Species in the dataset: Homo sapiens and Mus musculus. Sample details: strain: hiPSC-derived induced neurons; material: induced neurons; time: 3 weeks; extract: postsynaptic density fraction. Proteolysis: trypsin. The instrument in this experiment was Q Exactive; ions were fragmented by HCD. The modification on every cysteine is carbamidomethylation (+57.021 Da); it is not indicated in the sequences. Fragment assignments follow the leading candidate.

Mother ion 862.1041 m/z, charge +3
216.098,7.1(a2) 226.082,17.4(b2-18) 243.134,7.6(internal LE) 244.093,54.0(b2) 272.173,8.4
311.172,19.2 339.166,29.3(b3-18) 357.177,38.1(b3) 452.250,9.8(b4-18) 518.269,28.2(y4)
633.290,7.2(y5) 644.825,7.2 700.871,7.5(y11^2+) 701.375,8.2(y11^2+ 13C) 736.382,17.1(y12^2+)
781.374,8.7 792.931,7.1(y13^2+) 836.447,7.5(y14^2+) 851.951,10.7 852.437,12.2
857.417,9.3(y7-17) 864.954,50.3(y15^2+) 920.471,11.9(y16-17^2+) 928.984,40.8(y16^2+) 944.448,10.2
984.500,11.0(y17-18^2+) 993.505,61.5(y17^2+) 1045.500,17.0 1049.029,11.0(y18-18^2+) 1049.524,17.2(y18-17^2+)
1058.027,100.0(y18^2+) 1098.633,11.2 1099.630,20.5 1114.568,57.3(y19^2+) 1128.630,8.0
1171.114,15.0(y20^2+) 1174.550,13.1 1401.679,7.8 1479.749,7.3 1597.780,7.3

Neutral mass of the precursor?
Computed: 2583.290 Da. Method: (m/z − 1.00728) × 3.

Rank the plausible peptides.
ENLLEEQGSIALRQEQIDNQTR
Confidence: 99%

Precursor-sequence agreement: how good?
m/z (calc) = 862.1036; error = +0.6 ppm.

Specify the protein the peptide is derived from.
Spectrin alpha chain, non-erythrocytic 1 (SPTAN1, Q13813, Homo sapiens), residues 1033 to 1054.